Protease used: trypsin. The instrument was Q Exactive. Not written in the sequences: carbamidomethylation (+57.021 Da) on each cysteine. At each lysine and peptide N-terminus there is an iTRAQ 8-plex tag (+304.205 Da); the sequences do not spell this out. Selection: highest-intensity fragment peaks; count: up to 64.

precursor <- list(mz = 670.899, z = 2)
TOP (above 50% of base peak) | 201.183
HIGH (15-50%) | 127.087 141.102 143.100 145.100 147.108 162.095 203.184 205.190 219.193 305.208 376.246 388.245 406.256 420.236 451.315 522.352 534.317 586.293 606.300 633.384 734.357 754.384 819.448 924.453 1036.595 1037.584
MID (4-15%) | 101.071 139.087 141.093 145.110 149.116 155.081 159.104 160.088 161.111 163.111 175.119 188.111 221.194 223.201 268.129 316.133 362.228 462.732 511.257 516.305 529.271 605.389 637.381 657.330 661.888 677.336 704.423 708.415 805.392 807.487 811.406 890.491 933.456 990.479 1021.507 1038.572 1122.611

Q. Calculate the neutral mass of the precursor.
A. 1339.783 Da, found by subtracting 1.00728 from the m/z and multiplying the difference by 2.

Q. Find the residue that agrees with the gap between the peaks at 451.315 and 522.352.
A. The gap amounts to 71.037; the matching residue is alanine (A) at residue mass 71.037.

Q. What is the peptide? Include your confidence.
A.
- TQVADAK - confident

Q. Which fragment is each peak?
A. 101.07 -> imm(Q); 406.26 -> b1; 451.32 -> y1; 516.31 -> b2-H2O; 522.35 -> y2; 534.32 -> b2; 605.39 -> a3; 633.38 -> b3; 637.38 -> y3; 661.89 -> p-H2O²⁺; 704.42 -> b4; 708.42 -> y4; 807.49 -> y5; 819.45 -> b5; 890.49 -> b6

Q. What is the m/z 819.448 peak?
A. m/z 819.448 = b5; the first 5 residues (TQVAD), charge 1+.

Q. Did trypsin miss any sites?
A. None.

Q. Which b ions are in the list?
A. b1, b2, b3, b4, b5 and b6.